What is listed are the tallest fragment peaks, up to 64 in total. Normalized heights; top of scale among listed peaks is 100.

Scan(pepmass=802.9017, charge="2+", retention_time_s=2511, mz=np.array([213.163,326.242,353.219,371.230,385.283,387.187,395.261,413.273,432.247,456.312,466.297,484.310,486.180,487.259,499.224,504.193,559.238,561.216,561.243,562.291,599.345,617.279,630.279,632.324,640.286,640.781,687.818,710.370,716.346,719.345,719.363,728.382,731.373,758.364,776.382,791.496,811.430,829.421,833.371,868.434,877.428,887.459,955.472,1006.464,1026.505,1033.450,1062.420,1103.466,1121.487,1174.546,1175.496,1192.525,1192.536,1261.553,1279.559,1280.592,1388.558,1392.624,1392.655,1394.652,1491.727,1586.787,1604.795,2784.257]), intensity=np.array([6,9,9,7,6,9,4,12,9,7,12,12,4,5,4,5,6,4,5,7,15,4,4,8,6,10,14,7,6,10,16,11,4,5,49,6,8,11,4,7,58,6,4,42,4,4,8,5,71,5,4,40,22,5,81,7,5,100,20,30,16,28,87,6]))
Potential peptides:
* IVISADETGSAEDVAK: 99%
Molecular formula: C67H113N17O28; Theoretical neutral mass: 1603.7941 Da; Error: -3.3 ppm; Share of listed intensity explained: 66%; Cleavages seen: 11 of 15; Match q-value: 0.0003; Precursor neutral mass: 1603.789 Da
Ions assigned: {"y4": 432.247, "y6": 632.324, "y7": 719.363, "y8": 776.382, "y9": 877.428, "y10": 1006.464, "y11": 1121.487, "y11^2": 561.243, "y12": 1192.536, "y13": 1279.559, "y13^2": 640.286, "y14": 1392.655, "y15": 1491.727, "b2": 213.163, "b3": 326.242, "b4": 413.273, "b5": 484.310, "b6": 599.345, "b7": 728.382, "b8": 829.421, "y8-H2O": 758.364, "y11-H2O": 1103.466, "y12-NH3": 1175.496, "y13-H2O": 1261.553, "y14-H2O^2": 687.818, "b4-H2O": 395.261, "b5-H2O": 466.297, "b7-H2O": 710.370, "b8-H2O": 811.430, "b9-H2O": 868.434, "b10-H2O": 955.472, "b11-H2O": 1026.505, "a4": 385.283, "precursor": 1604.795, "internal VISA": 371.230, "internal ISAD": 387.187}

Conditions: Digested with trypsin. The instrument in this experiment was timsTOF Pro.